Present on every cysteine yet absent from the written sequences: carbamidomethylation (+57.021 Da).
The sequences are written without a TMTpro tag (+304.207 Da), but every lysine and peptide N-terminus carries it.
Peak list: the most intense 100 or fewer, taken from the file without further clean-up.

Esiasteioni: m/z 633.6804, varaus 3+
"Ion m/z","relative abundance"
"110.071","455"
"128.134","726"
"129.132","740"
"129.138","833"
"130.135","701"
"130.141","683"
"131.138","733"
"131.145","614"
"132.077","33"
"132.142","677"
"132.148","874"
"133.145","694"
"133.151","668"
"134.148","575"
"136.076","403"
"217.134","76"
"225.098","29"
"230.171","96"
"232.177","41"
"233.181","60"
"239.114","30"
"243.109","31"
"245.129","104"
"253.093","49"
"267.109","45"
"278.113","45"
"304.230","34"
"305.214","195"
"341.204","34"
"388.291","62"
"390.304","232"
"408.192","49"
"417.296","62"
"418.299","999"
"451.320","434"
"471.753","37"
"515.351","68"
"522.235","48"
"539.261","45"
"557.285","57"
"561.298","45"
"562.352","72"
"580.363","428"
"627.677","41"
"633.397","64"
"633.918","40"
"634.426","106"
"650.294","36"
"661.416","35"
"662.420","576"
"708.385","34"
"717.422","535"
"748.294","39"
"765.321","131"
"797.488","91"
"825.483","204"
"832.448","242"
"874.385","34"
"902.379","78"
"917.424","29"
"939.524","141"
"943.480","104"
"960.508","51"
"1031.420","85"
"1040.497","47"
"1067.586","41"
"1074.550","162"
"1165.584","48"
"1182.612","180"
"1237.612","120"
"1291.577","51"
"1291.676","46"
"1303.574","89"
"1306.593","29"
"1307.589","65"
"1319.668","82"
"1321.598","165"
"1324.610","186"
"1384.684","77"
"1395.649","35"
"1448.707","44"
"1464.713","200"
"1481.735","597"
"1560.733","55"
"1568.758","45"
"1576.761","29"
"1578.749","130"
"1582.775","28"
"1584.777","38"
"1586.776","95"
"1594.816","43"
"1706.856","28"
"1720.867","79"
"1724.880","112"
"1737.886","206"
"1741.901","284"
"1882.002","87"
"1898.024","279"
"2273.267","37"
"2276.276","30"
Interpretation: LPFYNQDHEK
Chance of being right: 99%
Molecular formula: C75[13C]14H133N17[15N]4O24; Calculated mass: 1898.0183 Da; Intensity explained: 83%; Precursor neutral mass: 1898.019 Da
Peak identities: y1+ = 451.320; y2+ = 580.363; y3+ = 717.422; y4+ = 832.448; y5+ = 960.508; y6+ = 1074.550; y7+ = 1237.612; y8+ = 1384.684; y9+ = 1481.735; b1+ = 418.299; b2+ = 515.351; b3+ = 662.420; b4+ = 825.483; b5+ = 939.524; b6+ = 1067.586; b7+ = 1182.612; b8+ = 1319.668; b9+ = 1448.707; y2-H2O+ = 562.352; y5-NH3+ = 943.480; y5-H2O++ = 471.753; y9-NH3+ = 1464.713; b7-NH3+ = 1165.584; a1+ = 390.304; a4+ = 797.488; a8+ = 1291.676; precursor-H2O+++ = 627.677; int PF-CO = 217.134; int DH-CO = 225.098; int HE-CO = 239.114; int NQ = 243.109; int PF = 245.129; int DH = 253.093; int HE = 267.109; int YN = 278.113; int PFY = 408.192; int PFYN = 522.235; int PFYNQ = 650.294; int PFYNQD = 765.321; Imm-H = 110.071; Imm-Y = 136.076; cleaved tag = 305.214; reporter ion = 128.134; reporter ion = 129.132; reporter ion = 129.138; reporter ion = 130.135; reporter ion = 130.141; reporter ion = 131.138; reporter ion = 131.145; reporter ion = 132.142; reporter ion = 132.148; reporter ion = 133.145; reporter ion = 133.151; reporter ion = 134.148

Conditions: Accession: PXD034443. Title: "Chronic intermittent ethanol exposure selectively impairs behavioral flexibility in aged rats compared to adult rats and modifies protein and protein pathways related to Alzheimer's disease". Sample: Rattus norvegicus. Conditions of this sample: material: hippocampus; time: aged (70 weeks old at start); tmt mix: ethanol gavage and water gavage rats; fraction: 9. Enzyme used for proteolysis: trypsin. Measured on Q Exactive HF.